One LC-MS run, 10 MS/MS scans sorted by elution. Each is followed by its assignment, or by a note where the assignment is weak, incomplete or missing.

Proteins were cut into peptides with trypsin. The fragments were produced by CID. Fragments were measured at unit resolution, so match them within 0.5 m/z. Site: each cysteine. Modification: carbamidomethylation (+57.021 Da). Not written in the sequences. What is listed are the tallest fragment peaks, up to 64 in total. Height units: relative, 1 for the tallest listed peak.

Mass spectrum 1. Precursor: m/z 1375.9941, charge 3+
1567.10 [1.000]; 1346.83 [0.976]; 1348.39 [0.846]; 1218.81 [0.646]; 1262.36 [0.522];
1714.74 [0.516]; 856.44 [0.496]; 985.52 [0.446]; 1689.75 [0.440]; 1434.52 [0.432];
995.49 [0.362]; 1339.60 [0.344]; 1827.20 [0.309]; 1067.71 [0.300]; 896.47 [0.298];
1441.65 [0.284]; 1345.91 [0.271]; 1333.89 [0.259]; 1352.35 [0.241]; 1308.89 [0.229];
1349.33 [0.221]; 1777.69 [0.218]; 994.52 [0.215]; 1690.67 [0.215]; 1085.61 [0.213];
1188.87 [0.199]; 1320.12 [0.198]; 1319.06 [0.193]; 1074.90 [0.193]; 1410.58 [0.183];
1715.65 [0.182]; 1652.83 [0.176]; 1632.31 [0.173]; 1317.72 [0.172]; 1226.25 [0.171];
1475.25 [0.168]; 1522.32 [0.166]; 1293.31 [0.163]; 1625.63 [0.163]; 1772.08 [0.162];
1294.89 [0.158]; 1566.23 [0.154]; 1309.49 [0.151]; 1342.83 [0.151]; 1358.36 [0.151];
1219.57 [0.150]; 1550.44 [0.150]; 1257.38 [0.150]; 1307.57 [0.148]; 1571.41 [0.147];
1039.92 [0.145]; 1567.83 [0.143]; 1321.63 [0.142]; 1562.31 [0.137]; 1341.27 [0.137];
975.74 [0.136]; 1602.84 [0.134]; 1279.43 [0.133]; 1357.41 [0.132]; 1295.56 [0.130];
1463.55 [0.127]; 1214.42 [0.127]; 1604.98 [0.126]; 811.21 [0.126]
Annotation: 856.44 y8, 985.52 y9, 994.52 b9, 1218.81 y23 2+, 1262.36 y24 2+, 1307.57 b25 2+, 1434.52 b13, 1566.23 y30 2+, 1602.84 b15, 1689.75 b16, 1690.67 b16 isotope, 1714.74 y33 2+, 1827.20 y35 2+
Interpretation: WASQPQPAQPSQQPASPSSSEPEPLEAEVVEPVEAGQQK picked at isotope +1 (confidence 0.90)

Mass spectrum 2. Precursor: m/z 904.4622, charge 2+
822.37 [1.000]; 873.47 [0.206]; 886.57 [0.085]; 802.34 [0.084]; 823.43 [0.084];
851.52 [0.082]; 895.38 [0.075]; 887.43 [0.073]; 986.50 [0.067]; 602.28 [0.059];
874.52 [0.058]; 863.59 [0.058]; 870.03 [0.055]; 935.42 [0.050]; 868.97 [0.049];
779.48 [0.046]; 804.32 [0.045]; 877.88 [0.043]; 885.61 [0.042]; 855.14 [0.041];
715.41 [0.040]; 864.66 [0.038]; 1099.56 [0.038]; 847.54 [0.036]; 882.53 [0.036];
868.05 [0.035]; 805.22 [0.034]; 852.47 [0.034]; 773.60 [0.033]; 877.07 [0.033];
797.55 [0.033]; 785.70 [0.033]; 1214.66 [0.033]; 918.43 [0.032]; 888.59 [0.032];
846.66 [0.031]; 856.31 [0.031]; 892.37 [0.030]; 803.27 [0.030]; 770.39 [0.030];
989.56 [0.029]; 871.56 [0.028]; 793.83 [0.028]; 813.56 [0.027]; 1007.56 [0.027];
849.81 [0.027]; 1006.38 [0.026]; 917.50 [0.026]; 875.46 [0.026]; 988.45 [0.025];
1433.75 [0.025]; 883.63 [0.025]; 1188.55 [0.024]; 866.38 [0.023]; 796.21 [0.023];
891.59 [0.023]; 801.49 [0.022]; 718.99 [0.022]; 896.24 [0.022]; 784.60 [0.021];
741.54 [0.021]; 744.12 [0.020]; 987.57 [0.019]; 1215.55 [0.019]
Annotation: 602.28 y5, 715.41 y6, 802.34 y7, 803.27 y7 isotope, 804.32 b7-H2O, 822.37 b7, 823.43 b7 isotope, 873.47 y8, 874.52 y8 isotope, 917.50 b8-H2O, 918.43 b8-NH3, 935.42 b8, 986.50 y9, 987.57 y9 isotope, 988.45 b9-H2O, 1006.38 b9, 1099.56 y10, 1188.55 b11-H2O, 1214.66 y11, 1215.55 y11 isotope, 1433.75 b13
Interpretation: SYTNQDLIASLNLNNK (confidence 0.99)

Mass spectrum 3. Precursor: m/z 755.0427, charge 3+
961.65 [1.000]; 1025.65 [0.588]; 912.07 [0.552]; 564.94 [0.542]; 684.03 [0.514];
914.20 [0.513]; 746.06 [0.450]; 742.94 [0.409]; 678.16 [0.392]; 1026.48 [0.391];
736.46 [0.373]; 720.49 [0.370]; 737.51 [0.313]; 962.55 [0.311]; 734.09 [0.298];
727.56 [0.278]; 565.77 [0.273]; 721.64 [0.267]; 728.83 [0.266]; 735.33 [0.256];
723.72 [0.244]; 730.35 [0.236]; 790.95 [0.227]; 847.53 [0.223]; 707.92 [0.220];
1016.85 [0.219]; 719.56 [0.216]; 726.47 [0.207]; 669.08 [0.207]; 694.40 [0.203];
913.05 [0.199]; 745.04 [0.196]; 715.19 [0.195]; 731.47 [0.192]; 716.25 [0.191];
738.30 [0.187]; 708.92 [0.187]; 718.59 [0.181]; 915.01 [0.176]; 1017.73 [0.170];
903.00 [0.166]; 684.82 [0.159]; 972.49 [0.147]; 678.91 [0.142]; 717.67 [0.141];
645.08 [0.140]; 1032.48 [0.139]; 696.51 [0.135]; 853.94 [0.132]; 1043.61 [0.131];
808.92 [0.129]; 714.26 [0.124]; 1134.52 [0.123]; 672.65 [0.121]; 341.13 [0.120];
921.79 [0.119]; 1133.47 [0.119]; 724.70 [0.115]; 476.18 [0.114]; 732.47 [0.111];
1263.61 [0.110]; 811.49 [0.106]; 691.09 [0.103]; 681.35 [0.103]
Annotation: 341.13 b3, 669.08 y11 2+, 684.03 y17 3+, 726.47 y12 2+, 790.95 y13 2+, 811.49 b7, 847.53 y14 2+, 912.07 y15 2+, 961.65 y16 2+, 1025.65 y17 2+
Interpretation: VLQVELEDETEKMDELVSR picked at isotope +1 (confidence 0.90)

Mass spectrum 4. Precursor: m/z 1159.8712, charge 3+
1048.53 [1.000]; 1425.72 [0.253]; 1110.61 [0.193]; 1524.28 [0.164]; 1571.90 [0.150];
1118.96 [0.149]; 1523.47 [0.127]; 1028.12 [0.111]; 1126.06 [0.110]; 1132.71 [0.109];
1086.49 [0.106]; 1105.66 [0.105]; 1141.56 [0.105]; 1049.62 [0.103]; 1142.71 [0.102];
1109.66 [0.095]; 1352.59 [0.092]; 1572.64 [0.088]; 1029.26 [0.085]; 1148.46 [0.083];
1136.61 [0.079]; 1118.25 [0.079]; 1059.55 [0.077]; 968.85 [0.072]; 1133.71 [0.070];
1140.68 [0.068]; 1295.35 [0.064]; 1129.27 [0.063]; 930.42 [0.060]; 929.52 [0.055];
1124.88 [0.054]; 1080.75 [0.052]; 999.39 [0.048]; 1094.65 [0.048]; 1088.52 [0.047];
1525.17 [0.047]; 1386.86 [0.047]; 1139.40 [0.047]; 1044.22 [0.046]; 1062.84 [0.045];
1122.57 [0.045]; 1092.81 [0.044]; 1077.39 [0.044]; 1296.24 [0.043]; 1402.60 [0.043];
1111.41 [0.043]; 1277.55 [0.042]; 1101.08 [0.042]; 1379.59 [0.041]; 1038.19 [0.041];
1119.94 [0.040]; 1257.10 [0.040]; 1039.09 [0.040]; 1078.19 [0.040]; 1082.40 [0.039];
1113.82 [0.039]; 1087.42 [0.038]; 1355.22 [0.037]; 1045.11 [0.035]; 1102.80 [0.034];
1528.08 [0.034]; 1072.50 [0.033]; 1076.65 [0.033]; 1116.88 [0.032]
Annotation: 929.52 y7, 1048.53 y28 3+, 1141.56 y9, 1402.60 b13, 1523.47 y27 2+, 1571.90 y28 2+
Interpretation: YGNPPVFITENGIADVEGDESMPDPLDDWKR picked at isotope +1 (confidence 0.80)

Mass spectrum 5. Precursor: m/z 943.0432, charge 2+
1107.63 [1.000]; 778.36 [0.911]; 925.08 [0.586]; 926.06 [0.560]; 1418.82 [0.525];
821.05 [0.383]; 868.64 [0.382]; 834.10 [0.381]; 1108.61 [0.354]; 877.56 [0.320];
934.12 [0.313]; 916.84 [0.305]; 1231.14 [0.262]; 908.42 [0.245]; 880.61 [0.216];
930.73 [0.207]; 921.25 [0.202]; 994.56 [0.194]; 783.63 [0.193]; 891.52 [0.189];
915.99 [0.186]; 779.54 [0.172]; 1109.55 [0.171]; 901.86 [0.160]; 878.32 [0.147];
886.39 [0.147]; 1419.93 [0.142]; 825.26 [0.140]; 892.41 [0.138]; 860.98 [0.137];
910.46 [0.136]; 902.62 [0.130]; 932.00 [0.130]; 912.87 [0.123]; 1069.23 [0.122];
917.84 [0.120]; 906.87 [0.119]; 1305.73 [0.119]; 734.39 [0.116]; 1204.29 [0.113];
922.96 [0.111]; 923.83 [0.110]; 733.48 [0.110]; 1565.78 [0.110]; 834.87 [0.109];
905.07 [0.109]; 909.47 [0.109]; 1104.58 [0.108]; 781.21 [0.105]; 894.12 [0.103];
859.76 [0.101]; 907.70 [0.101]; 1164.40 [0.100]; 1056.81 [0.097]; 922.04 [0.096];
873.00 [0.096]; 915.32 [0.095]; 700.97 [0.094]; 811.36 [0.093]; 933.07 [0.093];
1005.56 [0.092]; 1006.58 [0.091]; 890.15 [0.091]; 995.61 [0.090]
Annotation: 778.36 y7, 779.54 y7 isotope, 834.10 b15 2+, 877.56 b16 2+ or y16-H2O 2+, 880.61 b8, 891.52 y8, 892.41 y8 isotope, 934.12 precursor-H2O 2+, 994.56 b9, 995.61 b9 isotope, 1005.56 y9, 1104.58 y10, 1107.63 b10, 1108.61 b10 isotope, 1305.73 b12, 1418.82 b13, 1419.93 b13 isotope
Interpretation: LLSRPDVVNLPTIFTSL (confidence 0.99)

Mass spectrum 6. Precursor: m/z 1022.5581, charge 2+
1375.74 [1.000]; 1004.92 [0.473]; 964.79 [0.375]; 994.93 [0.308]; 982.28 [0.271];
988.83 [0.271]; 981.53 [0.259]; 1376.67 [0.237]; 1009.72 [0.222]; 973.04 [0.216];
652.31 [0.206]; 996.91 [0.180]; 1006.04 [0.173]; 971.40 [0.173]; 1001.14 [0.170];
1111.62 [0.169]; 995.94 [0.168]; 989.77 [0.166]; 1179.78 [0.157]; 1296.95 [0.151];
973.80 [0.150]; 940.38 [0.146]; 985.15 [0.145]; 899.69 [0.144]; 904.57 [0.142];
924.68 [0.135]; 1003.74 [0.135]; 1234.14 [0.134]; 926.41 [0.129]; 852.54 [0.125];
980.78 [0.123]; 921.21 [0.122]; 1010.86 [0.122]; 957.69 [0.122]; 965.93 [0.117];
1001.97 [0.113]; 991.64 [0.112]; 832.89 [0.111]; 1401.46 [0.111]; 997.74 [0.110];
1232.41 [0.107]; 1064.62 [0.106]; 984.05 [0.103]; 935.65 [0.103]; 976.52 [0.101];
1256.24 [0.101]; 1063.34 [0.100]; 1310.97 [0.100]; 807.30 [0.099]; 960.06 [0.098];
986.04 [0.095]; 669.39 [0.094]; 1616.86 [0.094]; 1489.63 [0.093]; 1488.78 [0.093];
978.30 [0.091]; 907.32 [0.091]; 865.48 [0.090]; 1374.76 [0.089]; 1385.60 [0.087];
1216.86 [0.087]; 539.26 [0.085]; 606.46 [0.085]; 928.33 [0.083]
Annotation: 539.26 b6-NH3, 652.31 b7-NH3, 669.39 b7, 852.54 y8, 865.48 b9, 1064.62 y10, 1179.78 y11, 1375.74 y13, 1376.67 y13 isotope, 1488.78 y14, 1489.63 y14 isotope, 1616.86 y16
Interpretation: NSILGALPVDVIAN(deam)AYGISR (confidence 0.80)

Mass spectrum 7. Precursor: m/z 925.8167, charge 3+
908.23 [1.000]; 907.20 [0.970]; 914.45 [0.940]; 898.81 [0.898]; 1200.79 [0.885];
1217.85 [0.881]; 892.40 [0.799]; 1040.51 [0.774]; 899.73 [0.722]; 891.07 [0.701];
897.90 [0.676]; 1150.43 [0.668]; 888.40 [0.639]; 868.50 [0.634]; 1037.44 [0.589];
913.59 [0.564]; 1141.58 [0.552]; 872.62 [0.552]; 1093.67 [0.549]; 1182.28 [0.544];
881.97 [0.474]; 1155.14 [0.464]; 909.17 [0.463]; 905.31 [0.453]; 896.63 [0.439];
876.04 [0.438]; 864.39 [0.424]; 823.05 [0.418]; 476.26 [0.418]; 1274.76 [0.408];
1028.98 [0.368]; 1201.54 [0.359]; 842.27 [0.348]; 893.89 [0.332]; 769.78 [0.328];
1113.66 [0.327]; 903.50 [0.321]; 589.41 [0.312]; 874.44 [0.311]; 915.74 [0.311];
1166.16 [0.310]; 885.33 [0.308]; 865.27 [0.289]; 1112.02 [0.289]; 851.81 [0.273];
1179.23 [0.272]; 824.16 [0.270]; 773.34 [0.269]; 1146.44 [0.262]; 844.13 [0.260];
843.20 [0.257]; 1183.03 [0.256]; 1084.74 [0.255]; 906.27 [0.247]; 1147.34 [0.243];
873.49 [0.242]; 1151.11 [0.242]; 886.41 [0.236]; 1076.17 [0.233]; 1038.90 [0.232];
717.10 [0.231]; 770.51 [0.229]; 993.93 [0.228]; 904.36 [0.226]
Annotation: 476.26 y4, 589.41 y5, 773.34 y7, 842.27 b16 2+, 1037.44 b20 2+, 1084.74 b21-H2O 2+, 1093.67 b21 2+, 1150.43 b22 2+, 1182.28 y22 2+, 1200.79 b23 2+, 1217.85 y23 2+
Interpretation: NLLAASDDGLLHIYDADGFALLTSLR picked at isotope +1 (confidence 0.40); alternatively NLLAASDDGLLHLYDADGFALLTSLR picked at isotope +1 (confidence 0.40)
The I/L forms fit the peaks equally well.

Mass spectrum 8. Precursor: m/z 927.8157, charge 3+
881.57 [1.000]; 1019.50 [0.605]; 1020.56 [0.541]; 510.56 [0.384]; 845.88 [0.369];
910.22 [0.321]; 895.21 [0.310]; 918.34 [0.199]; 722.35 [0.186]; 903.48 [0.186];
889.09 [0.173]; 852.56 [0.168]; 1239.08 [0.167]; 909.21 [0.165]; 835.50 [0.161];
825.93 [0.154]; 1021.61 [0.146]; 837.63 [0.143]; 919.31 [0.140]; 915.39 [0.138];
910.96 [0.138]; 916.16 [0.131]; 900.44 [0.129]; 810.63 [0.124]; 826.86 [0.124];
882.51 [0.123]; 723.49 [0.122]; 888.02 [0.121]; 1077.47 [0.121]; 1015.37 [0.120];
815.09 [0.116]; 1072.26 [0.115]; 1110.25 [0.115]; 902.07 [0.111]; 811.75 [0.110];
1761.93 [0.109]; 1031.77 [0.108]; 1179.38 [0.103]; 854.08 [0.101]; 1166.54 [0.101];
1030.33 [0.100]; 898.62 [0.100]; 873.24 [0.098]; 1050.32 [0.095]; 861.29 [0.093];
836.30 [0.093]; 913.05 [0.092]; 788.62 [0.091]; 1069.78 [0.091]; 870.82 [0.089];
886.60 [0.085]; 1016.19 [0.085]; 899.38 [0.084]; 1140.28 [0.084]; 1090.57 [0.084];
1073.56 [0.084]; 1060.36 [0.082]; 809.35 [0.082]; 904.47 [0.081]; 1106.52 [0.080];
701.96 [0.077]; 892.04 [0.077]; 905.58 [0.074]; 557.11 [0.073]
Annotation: 510.56 y9 2+, 722.35 y6, 788.62 y14 2+, 835.50 y7, 845.88 y15 2+, 881.57 b16 2+, 1019.50 y9, 1030.33 b19 2+, 1073.56 b10-NH3, 1090.57 b10, 1239.08 b23 2+, 1761.93 b16
Interpretation: TSILALQSLYDVDDNIPSLGLFTER picked at isotope +1 (confidence 0.60)

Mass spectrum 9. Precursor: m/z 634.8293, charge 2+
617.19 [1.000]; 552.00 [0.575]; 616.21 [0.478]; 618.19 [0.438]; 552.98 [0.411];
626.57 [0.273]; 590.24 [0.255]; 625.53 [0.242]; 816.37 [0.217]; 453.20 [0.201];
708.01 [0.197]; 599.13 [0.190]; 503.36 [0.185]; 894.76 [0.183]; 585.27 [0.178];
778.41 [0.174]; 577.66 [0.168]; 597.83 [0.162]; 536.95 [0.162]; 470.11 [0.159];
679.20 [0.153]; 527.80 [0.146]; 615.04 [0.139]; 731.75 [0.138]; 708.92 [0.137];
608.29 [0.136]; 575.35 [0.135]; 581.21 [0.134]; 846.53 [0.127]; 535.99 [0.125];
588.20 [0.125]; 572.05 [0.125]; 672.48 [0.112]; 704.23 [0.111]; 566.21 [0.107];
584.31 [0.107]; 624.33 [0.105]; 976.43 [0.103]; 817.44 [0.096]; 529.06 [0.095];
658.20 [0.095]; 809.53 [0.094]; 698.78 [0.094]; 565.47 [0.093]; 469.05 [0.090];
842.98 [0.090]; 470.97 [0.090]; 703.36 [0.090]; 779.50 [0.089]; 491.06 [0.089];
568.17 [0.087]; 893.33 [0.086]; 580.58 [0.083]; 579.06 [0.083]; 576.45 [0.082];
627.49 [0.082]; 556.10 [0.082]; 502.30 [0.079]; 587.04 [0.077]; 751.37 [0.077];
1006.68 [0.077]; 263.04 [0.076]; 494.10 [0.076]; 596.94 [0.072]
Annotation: 263.04 b2, 453.20 y3, 491.06 b4, 566.21 y4, 590.24 b5, 679.20 y5, 703.36 b6, 778.41 y6, 779.50 y6 isotope, 816.37 b7, 817.44 b7 isotope, 893.33 y7, 1006.68 y8
Interpretation: N(deam)FLDVLLDYR (confidence 0.98)

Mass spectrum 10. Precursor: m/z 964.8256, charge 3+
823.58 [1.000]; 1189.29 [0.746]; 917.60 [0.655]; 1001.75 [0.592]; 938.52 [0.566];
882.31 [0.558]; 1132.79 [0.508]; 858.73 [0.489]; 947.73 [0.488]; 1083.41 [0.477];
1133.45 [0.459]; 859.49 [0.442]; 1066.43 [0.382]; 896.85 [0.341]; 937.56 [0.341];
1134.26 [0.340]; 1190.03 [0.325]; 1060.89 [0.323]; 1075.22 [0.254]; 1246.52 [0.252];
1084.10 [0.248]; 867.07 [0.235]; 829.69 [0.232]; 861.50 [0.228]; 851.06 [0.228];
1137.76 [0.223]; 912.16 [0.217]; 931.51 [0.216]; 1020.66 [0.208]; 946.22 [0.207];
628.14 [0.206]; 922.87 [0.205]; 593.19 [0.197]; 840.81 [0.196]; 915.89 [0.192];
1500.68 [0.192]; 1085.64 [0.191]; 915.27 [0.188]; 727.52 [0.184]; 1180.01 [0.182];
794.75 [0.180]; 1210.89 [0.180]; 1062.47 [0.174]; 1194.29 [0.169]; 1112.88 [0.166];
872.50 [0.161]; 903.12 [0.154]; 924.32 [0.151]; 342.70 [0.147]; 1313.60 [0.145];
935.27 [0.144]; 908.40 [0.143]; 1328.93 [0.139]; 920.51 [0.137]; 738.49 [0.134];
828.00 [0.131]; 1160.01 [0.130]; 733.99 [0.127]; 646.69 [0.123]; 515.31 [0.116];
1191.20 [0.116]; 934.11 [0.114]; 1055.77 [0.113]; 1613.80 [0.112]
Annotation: 515.31 b5, 628.14 b6, 727.52 b7, 738.49 y6, 794.75 y14 2+, 823.58 y15 2+, 858.73 y16 2+, 872.50 b8-H2O, 915.89 y17 2+ or b18-H2O 2+, 1001.75 y19 2+, 1062.47 b10, 1083.41 y20 2+, 1132.79 y21 2+, 1189.29 y22 2+, 1190.03 b23 2+, 1246.52 b12
Interpretation: DVTAQIVYATIAGDIVM(ox)AAAYSHELPR picked at isotope +1 (confidence 0.90)